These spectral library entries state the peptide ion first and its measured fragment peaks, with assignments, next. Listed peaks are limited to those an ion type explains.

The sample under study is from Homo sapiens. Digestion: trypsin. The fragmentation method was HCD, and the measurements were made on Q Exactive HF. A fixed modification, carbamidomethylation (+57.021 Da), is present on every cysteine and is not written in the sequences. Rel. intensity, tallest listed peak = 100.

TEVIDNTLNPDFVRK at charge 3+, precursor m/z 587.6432
[102.056 19] "immonium E"|[120.081 33] "immonium F"|[129.102 29] "y1-H2O"|[130.086 20] "y1-NH3"|[147.113 32] "y1"|[203.103 75] "a2"|[231.098 100] "b2"|[330.169 17] "b3"|
[549.349 14] "y4"|[761.428 64] "y6"|[875.476 46] "y7"|[988.549 15] "y8"
Assignment confidence: very high

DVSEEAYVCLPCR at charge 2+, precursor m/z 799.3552
[136.076 19] "immonium Y"|[175.119 29] "y1"|[187.108 73] "a2"|[189.087 17] "internal SE-CO"|[199.071 14] "internal SE-H2O"|[215.103 49] "b2"|[217.082 43] "internal SE"|[284.125 23] "b3-H2O"|
[302.135 19] "b3"|[335.151 7] "y2"|[346.125 41] "internal SEE"|[364.151 8] "internal EAY"|[413.166 16] "b4-H2O"|[415.177 24] "y3-NH3"|[417.164 19] "internal SEEA"|[432.202 85] "y3"|
[545.286 35] "y4"|[560.221 10] "b5"|[613.244 11] "b6-H2O"|[631.259 18] "b6"|[705.316 100] "y5"|[804.387 76] "y6"|[967.448 100] "y7"|[1038.485 71] "y8"|
[1167.524 40] "y9"|[1296.566 14] "y10"|[1383.606 19] "y11"
Assignment confidence: very high

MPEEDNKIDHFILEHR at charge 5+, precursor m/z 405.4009
[102.056 10] "immonium E"|[104.053 70] "immonium M"|[110.072 38] "immonium H"|[120.081 100] "immonium F"|[175.120 34] "y1"|[199.108 18] "internal PE-CO"|[199.181 20] "internal IL-CO"|[227.103 23] "internal PE"|
[227.175 6] "internal IL"|[253.093 9] "internal DH"|[312.178 38] "y2"|[317.845 6] "y7+++"|[356.147 6] "internal PEE"|[441.220 26] "y3"|[476.264 12] "y7++"|[513.249 5] "internal IDHF"|
[533.773 9] "y8++"|[554.304 64] "y4"|[590.310 11] "y9++"|[667.386 27] "y5"|[814.456 19] "y6"
Assignment confidence: very high

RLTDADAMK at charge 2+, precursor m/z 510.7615
[101.108 2] "immonium K"|[104.053 40] "immonium M"|[129.102 47] "y1-H2O"|[130.087 42] "y1-NH3"|[130.104 1] "y1-H2O iso1"|[147.113 70] "y1"|[175.090 4] "internal AM-CO"|[187.072 2] "internal DA"|
[203.084 1] "internal AM"|[258.108 2] "internal ADA"|[260.143 4] "y2-H2O"|[278.154 22] "y2"|[336.670 5] "b6++"|[349.191 26] "y3"|[371.238 2] "b3"|[464.221 2] "y4"|
[469.241 4] "b4-NH3"|[486.267 26] "b4"|[501.755 5] "precursor-H2O++"|[502.251 6] "precursor-NH3++"|[535.255 8] "y5"|[557.307 6] "b5"|[654.315 2] "b6-H2O"|[655.302 7] "b6-NH3"|
[672.332 100] "b6"|[715.375 5] "a7"|[725.352 1] "b7-H2O"|[726.339 6] "b7-NH3"|[743.369 75] "b7"|[846.415 33] "a8"|[857.377 3] "b8-NH3"|[864.409 3] "y8"|
[874.410 44] "b8"
Assignment confidence: very high

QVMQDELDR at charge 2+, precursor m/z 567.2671
[101.071 16] "a1"|[102.055 7] "immonium E"|[104.053 43] "immonium M"|[175.119 45] "y1"|[200.140 55] "a2"|[210.124 25] "b2-H2O"|[211.108 5] "b2-NH3"|[228.134 15] "b2"|
[260.106 10] "internal MQ"|[290.146 10] "y2"|[342.147 8] "b3-NH3"|[359.175 6] "b3"|[379.177 7] "y6-H2O++"|[403.231 13] "y3"|[532.274 32] "y4"|[558.262 68] "precursor-H2O++"|
[647.300 49] "y5"|[757.348 7] "y6-H2O"|[758.334 25] "y6-NH3"|[775.361 36] "y6"|[906.399 100] "y7"|[1005.470 10] "y8"
Assignment confidence: very high